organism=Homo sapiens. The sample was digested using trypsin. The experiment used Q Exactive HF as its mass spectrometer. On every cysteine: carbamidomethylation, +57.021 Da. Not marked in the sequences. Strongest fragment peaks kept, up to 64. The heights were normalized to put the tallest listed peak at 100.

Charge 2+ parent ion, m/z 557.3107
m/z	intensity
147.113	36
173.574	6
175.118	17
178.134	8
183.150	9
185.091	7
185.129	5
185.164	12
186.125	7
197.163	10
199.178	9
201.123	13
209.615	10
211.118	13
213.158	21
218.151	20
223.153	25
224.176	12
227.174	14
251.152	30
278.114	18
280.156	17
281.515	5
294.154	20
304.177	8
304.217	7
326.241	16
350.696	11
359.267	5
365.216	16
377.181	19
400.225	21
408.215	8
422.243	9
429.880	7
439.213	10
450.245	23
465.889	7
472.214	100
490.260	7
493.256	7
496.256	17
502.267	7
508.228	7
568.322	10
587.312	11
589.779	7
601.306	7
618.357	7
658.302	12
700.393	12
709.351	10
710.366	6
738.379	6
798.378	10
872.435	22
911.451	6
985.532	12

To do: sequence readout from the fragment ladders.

Precursor neutral mass is 1112.607 Da (m/z 557.3107, charge state 2+).

From a start of water plus a proton (19.018), the y ions read from the C-terminal end:
y1 147.113: +128.095 = K
y2 218.151: +71.038 = A
y3 365.216: +147.065 = F
y4 496.256: +131.040 = M
y(n) 872.435: +376.179 = a gap, left open
y(n) 985.532: +113.097 = L/I
Difference between MH+ and the last y ion: 128.08 = K

Putting the steps together: KL(376.179 Da)MFAK. This is not a full sequence. Mass does not tell L from I, so L stands for either.

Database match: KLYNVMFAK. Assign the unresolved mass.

376.179: YNV, 376.175 by calculation
Its calculated mass is 1112.605 Da, and the precursor gives 1112.607.

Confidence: 0.99
Fragment matches: 147.11 [y1+], 201.12 [y2-NH3+], 218.15 [y2+], 224.18 [b2-H2O+], 365.22 [y3+], 377.18 [YNV internal], 493.26 [y8++], 496.26 [y4+], 502.27 [b4-NH3+], 618.36 [b5+], 872.44 [y7+], 985.53 [y8+]